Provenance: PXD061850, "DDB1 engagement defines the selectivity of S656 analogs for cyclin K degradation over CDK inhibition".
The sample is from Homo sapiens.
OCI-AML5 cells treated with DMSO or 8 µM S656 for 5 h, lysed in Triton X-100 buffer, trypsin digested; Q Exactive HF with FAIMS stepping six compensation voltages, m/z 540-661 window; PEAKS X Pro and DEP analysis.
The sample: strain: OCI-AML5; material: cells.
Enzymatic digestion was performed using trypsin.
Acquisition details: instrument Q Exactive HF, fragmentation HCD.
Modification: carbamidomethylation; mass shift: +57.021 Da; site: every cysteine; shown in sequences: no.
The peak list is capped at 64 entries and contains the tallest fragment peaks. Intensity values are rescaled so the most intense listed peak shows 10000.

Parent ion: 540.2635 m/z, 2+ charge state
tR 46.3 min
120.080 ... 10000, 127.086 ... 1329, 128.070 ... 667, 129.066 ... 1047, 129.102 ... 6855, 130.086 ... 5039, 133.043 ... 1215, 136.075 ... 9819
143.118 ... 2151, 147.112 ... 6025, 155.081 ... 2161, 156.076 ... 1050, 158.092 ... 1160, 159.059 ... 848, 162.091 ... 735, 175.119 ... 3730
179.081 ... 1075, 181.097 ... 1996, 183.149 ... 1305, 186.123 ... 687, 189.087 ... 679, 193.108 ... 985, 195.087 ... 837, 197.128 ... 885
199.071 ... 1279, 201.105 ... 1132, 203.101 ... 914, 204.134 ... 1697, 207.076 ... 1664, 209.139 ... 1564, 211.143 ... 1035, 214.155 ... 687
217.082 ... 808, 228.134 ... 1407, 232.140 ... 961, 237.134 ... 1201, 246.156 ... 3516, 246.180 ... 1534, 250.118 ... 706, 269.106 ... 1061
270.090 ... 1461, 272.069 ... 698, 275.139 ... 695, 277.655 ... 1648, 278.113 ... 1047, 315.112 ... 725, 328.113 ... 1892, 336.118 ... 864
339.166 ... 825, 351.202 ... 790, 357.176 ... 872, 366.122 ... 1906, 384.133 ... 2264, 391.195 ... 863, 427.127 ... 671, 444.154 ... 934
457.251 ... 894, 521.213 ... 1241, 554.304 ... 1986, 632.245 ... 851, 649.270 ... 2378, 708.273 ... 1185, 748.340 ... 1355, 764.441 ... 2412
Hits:
* [Delta:H(2)C(2)]-QCEINYVK (prob. 0.90)
Precursor error: +0.7 ppm
Explained intensity: 34%
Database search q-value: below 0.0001
Taxon: Homo sapiens
Order taken from the database: I4-Y6
Peaks accounted for: a_1 127.086; y_1-H2O 129.102; y_1-NH3 130.086; imm C(cam) 133.043; imm Y 136.075; y_1 147.112; b_1 155.081; y_2 246.180; b_2 315.112; int EIN-H2O 339.166; int EIN 357.176; int INY 391.195; b_3-NH3 427.127; b_3 444.154